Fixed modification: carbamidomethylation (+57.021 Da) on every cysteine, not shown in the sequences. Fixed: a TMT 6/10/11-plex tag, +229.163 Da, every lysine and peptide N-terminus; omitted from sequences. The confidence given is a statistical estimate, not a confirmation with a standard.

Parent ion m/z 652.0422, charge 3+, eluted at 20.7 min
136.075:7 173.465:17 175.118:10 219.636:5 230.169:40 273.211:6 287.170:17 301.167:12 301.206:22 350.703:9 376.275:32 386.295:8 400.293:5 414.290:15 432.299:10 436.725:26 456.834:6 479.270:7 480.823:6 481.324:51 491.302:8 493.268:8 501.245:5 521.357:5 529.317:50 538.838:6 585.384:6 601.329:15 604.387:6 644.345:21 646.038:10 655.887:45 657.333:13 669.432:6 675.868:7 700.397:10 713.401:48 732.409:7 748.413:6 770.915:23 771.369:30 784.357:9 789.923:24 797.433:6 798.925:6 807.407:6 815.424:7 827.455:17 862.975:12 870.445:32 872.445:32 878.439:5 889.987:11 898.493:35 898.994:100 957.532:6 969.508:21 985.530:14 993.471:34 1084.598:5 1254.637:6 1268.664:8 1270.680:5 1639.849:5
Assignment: ALN(deam)DYADKLDK
Confidence: very strong
Modified residues: deamidation on N3 | Formula: C79[13C]12H147N16[15N]3O27 | Share of listed intensity explained: 47% | Cleavages seen: 10 of 10 | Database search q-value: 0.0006 | Species: Chaetomium thermophilum | Precursor neutral mass: 1953.105 Da | Order taken from the database: none
Annotated peaks:
ion	m/z
y4^2	481.324
b3	529.317
y8^2	713.401
y7^2	655.887
whole tag	230.169
b7	993.471
y1	376.275
b10^2	789.923
y9^2	770.915
b1	301.206
b4	644.345
y10^2	827.455
b2	414.290
prec-H2O^3	646.038
a2	386.295
y2	491.302
b9^2	732.409
Y immonium	136.075
b8^2	675.868
a1	273.211
y5^2	538.838
y3	604.387
b5	807.407
b6	878.439

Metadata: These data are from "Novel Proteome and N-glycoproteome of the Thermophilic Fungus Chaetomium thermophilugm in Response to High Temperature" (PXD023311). Derived from Thermochaetoides thermophila. Proteins were cut into peptides with trypsin. Data were collected with HCD fragmentation on Q Exactive Plus.